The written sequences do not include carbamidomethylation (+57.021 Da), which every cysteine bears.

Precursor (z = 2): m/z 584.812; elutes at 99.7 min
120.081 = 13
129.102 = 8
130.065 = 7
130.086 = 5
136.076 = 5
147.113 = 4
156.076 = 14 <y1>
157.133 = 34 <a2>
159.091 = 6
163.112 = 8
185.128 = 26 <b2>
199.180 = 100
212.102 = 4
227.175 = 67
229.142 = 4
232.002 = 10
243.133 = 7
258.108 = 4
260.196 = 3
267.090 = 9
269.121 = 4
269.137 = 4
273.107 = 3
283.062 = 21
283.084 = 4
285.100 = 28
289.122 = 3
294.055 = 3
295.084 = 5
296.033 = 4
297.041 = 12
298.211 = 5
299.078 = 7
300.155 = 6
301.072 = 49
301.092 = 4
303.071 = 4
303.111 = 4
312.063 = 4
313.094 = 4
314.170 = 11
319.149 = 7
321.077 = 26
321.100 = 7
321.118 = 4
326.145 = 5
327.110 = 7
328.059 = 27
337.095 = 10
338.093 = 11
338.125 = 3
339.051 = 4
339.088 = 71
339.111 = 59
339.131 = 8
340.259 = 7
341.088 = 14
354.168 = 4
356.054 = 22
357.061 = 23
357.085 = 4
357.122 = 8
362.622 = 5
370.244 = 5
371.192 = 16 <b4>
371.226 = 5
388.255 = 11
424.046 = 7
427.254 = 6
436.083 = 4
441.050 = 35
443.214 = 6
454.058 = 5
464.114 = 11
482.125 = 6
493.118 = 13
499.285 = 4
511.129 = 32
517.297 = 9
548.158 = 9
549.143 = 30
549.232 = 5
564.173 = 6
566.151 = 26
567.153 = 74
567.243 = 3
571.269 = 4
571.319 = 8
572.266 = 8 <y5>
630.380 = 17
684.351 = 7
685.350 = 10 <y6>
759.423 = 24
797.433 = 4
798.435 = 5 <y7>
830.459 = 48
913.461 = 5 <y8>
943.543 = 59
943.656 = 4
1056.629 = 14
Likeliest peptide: ALADILSESLH
Confidence in the match: more likely than not, 75%
Other contenders: something else [less likely, 25%]

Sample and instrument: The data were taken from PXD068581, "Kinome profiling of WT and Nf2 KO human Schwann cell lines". The sample under study is from Homo sapiens. Cell lysates (1 mg protein) enriched on multiplexed kinase inhibitor beads (MIB), eluted, reduced, alkylated, trypsin digested, desalted; nanoLC C18 120-min gradient, Orbitrap data-dependent HCD MS/MS. Experimental condition: strain: hTERT ipn02.3 2lambda Schwann cell line; material: cultured Schwann cells; genotype: NF2 knockout; clone: NF2 knockout clone 3; medium: DMEM with 10% fetal bovine serum; extract: multiplexed kinase inhibitor bead (MIB) enrichment. Digestion of the proteins employed trypsin. The measurements used Q Exactive HF as the mass spectrometer and HCD for fragmentation.